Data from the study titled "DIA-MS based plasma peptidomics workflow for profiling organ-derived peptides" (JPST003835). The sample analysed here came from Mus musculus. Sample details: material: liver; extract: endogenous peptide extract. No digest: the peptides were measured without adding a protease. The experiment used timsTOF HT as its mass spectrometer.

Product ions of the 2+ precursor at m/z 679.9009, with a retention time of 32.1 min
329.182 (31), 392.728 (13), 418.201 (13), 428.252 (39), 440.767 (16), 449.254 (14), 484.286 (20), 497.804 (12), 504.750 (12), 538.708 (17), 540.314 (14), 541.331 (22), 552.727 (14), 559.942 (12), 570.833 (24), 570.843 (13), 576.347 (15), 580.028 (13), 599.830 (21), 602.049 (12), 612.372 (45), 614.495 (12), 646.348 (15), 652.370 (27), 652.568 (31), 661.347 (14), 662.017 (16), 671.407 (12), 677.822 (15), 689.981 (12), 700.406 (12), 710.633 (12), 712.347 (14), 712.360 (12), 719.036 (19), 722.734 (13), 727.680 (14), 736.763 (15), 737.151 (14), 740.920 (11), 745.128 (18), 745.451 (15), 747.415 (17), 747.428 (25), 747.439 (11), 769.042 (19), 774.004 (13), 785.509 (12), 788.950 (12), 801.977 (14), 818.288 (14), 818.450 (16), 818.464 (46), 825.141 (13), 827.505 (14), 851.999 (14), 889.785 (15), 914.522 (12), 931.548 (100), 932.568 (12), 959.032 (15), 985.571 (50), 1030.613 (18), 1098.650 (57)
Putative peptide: SIQVLASKSAILE
ID confidence: 99%
Calculated mass: 1357.7817 Da
Precursor mass error: +4.1 ppm
Source protein: Ribosome-binding protein 1 (Rrbp1, Q99PL5)
Species: Mus musculus
Peaks accounted for:
m/z 329.182: b3
m/z 428.252: b4
m/z 449.254: b9-NH3^2+
m/z 484.286: b10-H2O^2+
m/z 541.331: b5
m/z 570.833: y11-H2O^2+
m/z 612.372: b6
m/z 747.428: y7
m/z 818.464: y8
m/z 827.505: b8
m/z 914.522: b9
m/z 931.548: y9
m/z 985.571: b10
m/z 1030.613: y10
m/z 1098.650: b11